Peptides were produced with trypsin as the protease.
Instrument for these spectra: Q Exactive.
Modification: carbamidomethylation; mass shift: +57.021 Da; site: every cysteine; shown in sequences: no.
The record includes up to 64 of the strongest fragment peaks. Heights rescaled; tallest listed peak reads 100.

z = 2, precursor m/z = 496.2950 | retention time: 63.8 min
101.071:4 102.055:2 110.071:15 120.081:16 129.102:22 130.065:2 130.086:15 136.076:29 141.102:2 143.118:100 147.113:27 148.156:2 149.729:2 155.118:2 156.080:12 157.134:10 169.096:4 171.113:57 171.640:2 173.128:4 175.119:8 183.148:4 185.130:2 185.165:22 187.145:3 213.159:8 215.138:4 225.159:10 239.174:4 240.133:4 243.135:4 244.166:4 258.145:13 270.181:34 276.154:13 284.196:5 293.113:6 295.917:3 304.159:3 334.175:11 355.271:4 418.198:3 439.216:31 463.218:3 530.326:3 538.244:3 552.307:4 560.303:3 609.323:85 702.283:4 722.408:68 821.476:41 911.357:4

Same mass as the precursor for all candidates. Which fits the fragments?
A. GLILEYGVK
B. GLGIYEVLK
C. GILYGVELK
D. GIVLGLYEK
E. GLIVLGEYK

D; GIVLGLYEK. Compare the matched b and y ions: 4 for A, 3 for B, 4 for C, 9 for D and 6 for E.

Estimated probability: 0.99
Fragment ions:
- 102.055: E immonium
- 129.102: y1-H2O
- 130.086: y1-NH3
- 136.076: Y immonium
- 143.118: a2
- 147.113: y1
- 171.113: b2
- 185.165: int. IV-CO
- 213.159: int. IV
- 258.145: y2-H2O
- 270.181: b3
- 276.154: y2
- 284.196: int. LGL
- 293.113: int. YE
- 334.175: int. GLY
- 439.216: y3
- 463.218: int. GLYE
- 552.307: y4
- 609.323: y5
- 722.408: y6
- 821.476: y7